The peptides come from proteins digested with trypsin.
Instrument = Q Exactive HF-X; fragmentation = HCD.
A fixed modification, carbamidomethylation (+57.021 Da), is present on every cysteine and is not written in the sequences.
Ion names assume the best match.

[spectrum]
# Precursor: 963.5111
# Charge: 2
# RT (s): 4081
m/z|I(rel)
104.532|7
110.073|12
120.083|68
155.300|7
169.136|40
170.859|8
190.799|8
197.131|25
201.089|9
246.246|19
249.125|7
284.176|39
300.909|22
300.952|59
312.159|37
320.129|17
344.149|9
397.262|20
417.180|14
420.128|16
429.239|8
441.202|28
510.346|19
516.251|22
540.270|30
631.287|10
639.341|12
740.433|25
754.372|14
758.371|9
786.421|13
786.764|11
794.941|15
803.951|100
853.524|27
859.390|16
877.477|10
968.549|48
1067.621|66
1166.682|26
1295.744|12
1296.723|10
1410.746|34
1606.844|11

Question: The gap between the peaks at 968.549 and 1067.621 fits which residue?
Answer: Peak-to-peak difference 99.072; matches valine (V), residue mass 99.068.

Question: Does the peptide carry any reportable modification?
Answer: Yes. The peptide carries the following: deamidation on N1.

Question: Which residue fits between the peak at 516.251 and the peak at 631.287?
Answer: The gap equals 115.036 and corresponds to aspartate (D), which has a residue mass of 115.027.

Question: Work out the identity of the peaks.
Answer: 803.951 -> y14 2+, 120.083 -> immonium F, 1067.621 -> y9, 968.549 -> y8, 169.136 -> internal-PV-CO, 284.176 -> y2, 312.159 -> internal-PVD, 1410.746 -> y12, 540.270 -> internal-PVDEV, 441.202 -> internal-PVDE, 853.524 -> y7, 1166.682 -> y10, 197.131 -> internal-PV, 740.433 -> y6, 516.251 -> b5, 397.262 -> y3, 510.346 -> y4, 320.129 -> b3, 859.390 -> b8, 794.941 -> y14-H2O 2+, 417.180 -> b4, 639.341 -> internal-PVDEVV, 110.073 -> immonium H, 1295.744 -> y11, 1606.844 -> y14, 631.287 -> b6, 877.477 -> y15 2+, 344.149 -> internal-VDE, 429.239 -> internal-VDLT

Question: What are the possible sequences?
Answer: N(+0.98)GFPVDEVVDLTEILHK
Confidence: 98%

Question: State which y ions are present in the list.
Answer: y2, y3, y4, y6, y7, y8, y9, y10, y11, y12, y14 and y15.

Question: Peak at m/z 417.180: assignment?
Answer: Ion: b4. m/z: 417.180. Corresponds to the first 4 residues (NGFP), charge 1+.

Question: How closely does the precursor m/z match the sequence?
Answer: Calculated m/z 963.4964 implies an error of +15.3 ppm.